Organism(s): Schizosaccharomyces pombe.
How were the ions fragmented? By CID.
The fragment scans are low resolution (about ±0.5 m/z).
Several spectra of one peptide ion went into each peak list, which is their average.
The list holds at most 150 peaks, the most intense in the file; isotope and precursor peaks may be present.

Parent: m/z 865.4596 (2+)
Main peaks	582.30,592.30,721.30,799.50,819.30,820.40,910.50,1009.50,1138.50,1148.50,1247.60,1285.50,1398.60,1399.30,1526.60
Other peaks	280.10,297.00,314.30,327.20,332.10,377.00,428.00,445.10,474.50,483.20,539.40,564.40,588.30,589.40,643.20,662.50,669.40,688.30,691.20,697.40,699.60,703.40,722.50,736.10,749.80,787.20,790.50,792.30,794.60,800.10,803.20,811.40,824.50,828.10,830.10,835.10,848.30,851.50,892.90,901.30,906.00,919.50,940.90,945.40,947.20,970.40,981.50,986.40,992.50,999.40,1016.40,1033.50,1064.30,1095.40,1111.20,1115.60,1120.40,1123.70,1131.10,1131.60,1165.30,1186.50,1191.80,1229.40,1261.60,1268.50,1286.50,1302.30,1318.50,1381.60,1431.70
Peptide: GIQLAVDNVVEFLQAN, probability 0.99
Mods: none | Monoisotopic mass: 1728.9046 Da | Matched intensity: 57% | Backbone bonds with an ion: 11 of 15 | Source protein: Heat shock protein 60, mitochondrial (hsp60, Q09864) | Organism: Schizosaccharomyces pombe | Stretches of unproven order: G1-Q3, Q14-N16
Peaks accounted for: 332.10 y3, 445.10 y4, 483.20 b5, 564.40 b6-H2O, 582.30 b6, 592.30 y5, 669.40 a7, 697.40 b7, 721.30 y6, 811.40 b8, 820.40 y7, 910.50 b9, 919.50 y8, 981.50 a10, 992.50 b10-NH3, 1009.50 b10, 1016.40 y9-NH3, 1033.50 y9, 1138.50 b11, 1148.50 y10, 1247.60 y11, 1268.50 b12-NH3, 1285.50 b12, 1286.50 b12 13C, 1318.50 y12, 1381.60 b13-NH3, 1398.60 b13, 1431.70 y13